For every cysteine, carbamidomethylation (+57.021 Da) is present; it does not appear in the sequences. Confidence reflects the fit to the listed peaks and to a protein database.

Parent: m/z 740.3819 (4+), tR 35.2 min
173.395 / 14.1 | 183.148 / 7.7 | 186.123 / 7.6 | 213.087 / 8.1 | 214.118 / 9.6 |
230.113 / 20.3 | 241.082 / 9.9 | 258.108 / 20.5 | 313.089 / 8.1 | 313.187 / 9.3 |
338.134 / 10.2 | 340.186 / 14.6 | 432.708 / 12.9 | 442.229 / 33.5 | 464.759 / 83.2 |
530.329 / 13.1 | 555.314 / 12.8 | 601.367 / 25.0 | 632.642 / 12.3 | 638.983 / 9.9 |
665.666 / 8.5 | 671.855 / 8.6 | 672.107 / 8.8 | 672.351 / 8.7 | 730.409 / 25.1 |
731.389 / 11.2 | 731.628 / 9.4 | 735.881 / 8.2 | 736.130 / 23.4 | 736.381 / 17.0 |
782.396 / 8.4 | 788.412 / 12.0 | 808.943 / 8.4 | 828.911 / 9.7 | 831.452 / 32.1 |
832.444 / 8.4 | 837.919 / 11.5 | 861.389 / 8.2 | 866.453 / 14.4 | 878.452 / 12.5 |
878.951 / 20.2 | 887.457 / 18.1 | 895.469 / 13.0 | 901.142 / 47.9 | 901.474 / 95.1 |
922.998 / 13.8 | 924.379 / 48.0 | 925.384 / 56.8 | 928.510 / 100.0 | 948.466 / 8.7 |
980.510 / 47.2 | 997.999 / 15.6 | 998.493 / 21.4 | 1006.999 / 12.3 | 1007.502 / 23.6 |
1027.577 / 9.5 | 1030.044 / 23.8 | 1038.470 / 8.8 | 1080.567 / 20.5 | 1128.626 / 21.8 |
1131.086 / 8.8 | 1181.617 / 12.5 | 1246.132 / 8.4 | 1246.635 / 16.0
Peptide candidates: {"QEPLETTTVDIDTHHITVPTEAEILR": "99%"}
Monoisotopic mass: 2957.4982 Da | Mass error: +0.1 ppm | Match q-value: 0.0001 | Protein's organism: Ferrimicrobium acidiphilum | Observed mass: 2957.498 Da | Residues the ladder does not order: Q1-E2, P3-L4, T13-I16, E23-R26
Identified fragments: a2 at 230.11, b2-17 at 241.08, b2 at 258.11, b3-17 at 338.13, int(EPL) at 340.19, y8^2 at 464.76, y4 at 530.33, y5 at 601.37, y6 at 730.41, parent-18^4 at 735.88, parent-17^4 at 736.13, parent-17^4+i at 736.38, y14^2 at 808.94, y7 at 831.45, y15^2 at 866.45, y24^3 at 901.14, y24^3+i at 901.47, y16^2 at 923.00, y8 at 928.51, y17^2 at 980.51, b18-18^2 at 1007.00, b18-18^2+i at 1007.50, y9 at 1027.58, y18^2 at 1030.04, y19^2 at 1080.57, y10 at 1128.63, y20^2 at 1131.09, y21^2 at 1181.62, y22^2 at 1246.13, y22^2+i at 1246.64

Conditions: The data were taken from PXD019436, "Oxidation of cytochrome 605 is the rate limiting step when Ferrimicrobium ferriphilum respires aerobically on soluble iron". Organism: Ferrimicrobium acidiphilum DSM 19497. Recorded for this sample: run type: fraction series; strain: DSM 19497; material: cells; fraction: basic reverse phase fraction 08. Proteins were cut into peptides with trypsin. Spectra from Orbitrap Fusion, fragmentation method HCD.